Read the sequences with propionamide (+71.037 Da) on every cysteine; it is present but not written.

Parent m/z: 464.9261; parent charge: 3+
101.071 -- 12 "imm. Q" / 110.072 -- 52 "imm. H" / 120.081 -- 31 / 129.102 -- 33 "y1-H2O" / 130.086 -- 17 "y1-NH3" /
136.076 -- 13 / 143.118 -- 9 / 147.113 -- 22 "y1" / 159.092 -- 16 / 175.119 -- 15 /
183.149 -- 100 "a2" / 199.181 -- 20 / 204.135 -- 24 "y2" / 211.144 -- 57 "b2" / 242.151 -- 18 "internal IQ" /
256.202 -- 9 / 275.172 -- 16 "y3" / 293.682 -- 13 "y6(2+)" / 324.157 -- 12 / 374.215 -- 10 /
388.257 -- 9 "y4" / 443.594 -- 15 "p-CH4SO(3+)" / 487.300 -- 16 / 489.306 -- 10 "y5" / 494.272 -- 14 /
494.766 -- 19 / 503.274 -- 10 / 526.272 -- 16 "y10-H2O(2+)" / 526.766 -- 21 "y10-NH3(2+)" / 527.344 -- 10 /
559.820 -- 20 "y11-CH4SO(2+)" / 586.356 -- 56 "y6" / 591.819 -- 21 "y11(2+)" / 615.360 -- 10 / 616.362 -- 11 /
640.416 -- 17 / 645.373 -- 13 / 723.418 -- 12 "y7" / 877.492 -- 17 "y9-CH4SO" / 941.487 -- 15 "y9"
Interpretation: PLIQAM(ox)HPTLAGK, very strong, 99%
Mods: oxidation on M6
Elemental formula: C62H105N17O17S
Precursor mass error: -2.2 ppm
Share of listed intensity explained: 69%
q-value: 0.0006
Neutral mass: 1391.756 Da
Specificity: one end was not made by the enzyme
Stretches of unproven order: P1-L2, I3-Q4, A5-M6

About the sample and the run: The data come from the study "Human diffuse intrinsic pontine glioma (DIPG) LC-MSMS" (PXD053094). Sample organism: Homo sapiens. Sample details: material: anti-Flag immunoprecipitate from whole-cell lysate; extract: Flag affinity pull-down, SDS-PAGE gel bands. Proteins were digested with trypsin. Spectra from Q Exactive HF, fragmentation method HCD.